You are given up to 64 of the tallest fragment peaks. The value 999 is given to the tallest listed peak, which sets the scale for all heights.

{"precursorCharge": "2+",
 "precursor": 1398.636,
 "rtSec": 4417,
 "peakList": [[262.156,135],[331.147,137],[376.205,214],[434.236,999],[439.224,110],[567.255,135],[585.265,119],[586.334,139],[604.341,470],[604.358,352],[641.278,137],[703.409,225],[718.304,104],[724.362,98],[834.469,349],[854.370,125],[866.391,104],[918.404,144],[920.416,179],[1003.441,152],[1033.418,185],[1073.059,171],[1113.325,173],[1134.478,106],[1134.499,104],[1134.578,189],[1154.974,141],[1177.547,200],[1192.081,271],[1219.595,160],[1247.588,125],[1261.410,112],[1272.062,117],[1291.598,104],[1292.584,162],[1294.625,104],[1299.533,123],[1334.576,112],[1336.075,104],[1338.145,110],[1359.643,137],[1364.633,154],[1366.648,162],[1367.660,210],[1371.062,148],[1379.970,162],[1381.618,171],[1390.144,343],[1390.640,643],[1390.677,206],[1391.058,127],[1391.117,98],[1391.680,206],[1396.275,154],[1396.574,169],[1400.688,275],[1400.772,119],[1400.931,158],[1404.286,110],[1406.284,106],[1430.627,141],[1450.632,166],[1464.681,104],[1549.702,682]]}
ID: GAGAASSTDSLDTLSNGPEGC(+71.04)MVAVATSR
Confidence: 0.90
Competing matches: nothing close
Share of listed intensity explained: 38%; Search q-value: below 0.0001; Protein match: Neurofilament heavy polypeptide (NEFH, P12036); Protein positions: 67-95; Species: Homo sapiens; Residues whose order the peaks leave open: G1-D9, S10-L11, D12-T13, S15-G17, P18-M22, A24-V25, A26-T27, S28-R29
Fragment assignments:
| m/z | ion |
|---|---|
| 262.156 | y2 |
| 434.236 | y4 |
| 604.341 | y6 |
| 703.409 | y7 |
| 1291.598 | y12 |
| 1549.702 | y15 |
| 718.304 | b9 |
| 918.404 | b11 |
| 1134.499 | b13 |
| 1247.588 | b14 |
| 586.334 | y6-H2O |
| 1177.547 | y11-NH3 |
| 585.265 | b8-H2O |
| 1430.627 | b16-H2O |
| 1390.144 | prec-NH3++ |
| 1390.640 | prec-NH3++ isotope |

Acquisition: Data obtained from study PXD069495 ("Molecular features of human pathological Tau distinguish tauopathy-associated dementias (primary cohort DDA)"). The sample derives from Homo sapiens. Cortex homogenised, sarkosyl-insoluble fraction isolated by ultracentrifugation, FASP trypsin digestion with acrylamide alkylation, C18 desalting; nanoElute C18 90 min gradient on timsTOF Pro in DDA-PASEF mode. Experimental condition: material: cerebral cortex; clinical group: Alzheimer disease; extract: sarkosyl-insoluble fraction. Enzymatic digestion was performed using trypsin. Recorded on timsTOF Pro.